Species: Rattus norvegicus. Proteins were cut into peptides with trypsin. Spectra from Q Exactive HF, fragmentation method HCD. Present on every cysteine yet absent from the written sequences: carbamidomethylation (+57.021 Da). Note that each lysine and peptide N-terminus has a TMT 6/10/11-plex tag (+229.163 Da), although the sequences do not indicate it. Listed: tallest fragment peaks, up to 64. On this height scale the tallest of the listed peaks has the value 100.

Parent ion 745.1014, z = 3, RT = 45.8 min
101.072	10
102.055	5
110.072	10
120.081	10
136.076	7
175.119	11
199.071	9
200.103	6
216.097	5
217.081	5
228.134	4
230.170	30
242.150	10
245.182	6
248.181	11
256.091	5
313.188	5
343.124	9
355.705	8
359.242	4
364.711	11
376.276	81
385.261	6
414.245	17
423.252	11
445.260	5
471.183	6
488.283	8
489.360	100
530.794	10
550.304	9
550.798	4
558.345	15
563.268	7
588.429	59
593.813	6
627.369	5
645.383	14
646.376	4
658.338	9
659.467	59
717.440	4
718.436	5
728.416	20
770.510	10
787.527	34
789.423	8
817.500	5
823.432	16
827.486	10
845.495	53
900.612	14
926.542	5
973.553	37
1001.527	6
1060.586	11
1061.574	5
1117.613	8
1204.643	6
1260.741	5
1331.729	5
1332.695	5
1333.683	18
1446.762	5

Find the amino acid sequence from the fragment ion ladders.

The neutral mass calculated from the precursor m/z 745.1014 and charge 3+ is 2232.282 Da.

y fragments, read from the C-terminus, starting with one water and one proton (19.018):
y1 376.276: +357.258 = K(+229.16)
y2 489.360: +113.084 = L/I
y3 588.429: +99.069 = V
y4 659.467: +71.038 = A
y5 787.527: +128.060 = Q
y6 900.612: +113.085 = L/I
y(n) 1260.741: +360.129 = unidentified residues
Difference between MH+ and the last y ion: 972.55 = unidentified residues

The b ions, taken from the N-terminus, build up from a proton (1.007):
b(n) 445.260: +444.253 = possibly N + T, or Q + S, after taking off the terminal +229.16 (order not shown)
b(n) 558.345: +113.085 = L/I
b(n) 645.383: +87.038 = S
b(n) 845.495: +200.112 = possibly L/I + S, or T + V (order not shown)
b(n) 973.553: +128.058 = Q
b(n) 1060.586: +87.033 = S
b(n) 1117.613: +57.027 = G
b(n) 1204.643: +87.030 = S
b(n) 1333.683: +129.040 = E
b(n) 1446.762: +113.079 = L/I

Reading, N- to C-terminus: {444.253}LS{200.112}QSGSELQAVLK (unresolved stretches are given as masses). I and L are not distinguished.

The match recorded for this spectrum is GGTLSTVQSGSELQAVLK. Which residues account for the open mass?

- [+229.1629]-GGT: calculated 444.254, observed 444.253
- TV: calculated 200.116, observed 200.112
The peptide's calculated mass is 2232.273 Da.

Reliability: 0.99
Peak labels:
y1: 376.276
y2: 489.360
y2 2+: 245.182
y3: 588.429
y4: 659.467
y5: 787.527
y6: 900.612
y10: 1260.741
b3: 445.260
b4: 558.345
b5: 645.383
b7: 845.495
b8: 973.553
b9: 1060.586
b10: 1117.613
b11: 1204.643
b12: 1333.683
b13: 1446.762
b5-H2O: 627.369
b6-H2O: 728.416
b7-H2O: 827.486
a7: 817.500
int SE-H2O: 199.071
int QA: 200.103
int QS: 216.097
int SE: 217.081
int VQ: 228.134
int LQ: 242.150
int LQA: 313.188
imm. Q: 101.072
imm. E: 102.055
tag ion: 230.170